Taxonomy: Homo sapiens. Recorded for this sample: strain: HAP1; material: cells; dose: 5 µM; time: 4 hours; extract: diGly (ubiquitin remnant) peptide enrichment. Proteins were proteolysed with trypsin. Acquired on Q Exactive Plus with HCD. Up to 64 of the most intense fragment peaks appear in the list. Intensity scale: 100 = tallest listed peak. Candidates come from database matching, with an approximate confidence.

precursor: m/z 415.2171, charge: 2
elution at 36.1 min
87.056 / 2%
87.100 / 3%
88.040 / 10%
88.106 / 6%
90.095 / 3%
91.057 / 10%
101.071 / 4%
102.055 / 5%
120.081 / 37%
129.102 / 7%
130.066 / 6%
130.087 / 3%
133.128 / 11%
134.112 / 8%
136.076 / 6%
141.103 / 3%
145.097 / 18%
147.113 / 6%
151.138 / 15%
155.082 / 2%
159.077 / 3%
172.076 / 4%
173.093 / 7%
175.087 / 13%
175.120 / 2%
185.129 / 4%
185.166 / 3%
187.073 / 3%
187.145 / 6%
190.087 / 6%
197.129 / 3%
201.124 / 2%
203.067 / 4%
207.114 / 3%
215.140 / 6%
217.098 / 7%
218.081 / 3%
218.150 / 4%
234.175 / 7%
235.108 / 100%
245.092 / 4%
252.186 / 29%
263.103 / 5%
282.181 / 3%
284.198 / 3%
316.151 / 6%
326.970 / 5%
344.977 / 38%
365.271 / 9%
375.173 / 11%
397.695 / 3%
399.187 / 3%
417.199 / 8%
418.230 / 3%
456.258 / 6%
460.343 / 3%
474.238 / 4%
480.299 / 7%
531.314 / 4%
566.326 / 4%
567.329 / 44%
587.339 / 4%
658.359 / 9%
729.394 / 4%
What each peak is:
  151.138 y1
  252.186 y2
  365.271 y3
  480.299 y4
  567.329 y5
  263.103 b2
  133.128 y1-18
  134.112 y1-17
  234.175 y2-18
  245.092 b2-18
  88.040 a1
  235.108 a2
  187.145 int IT-28
  197.129 int IT-18
  203.067 int SD
  215.140 int IT
  316.151 int SDI
  417.199 int SDIT
  120.081 imm F
Sequences that fit:
#1 DFSDITK[+4.0251] 99%
PTMs: a SILAC label on K7
Theoretical neutral mass: 828.4167 Da
Error: +3.5 ppm
Backbone bonds with an ion: 5 of 6
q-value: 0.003
Protein: Nucleolar RNA helicase 2 (DDX21, Q9NR30)
Location: 279-285
Organism: Homo sapiens
Order taken from the database: D1-F2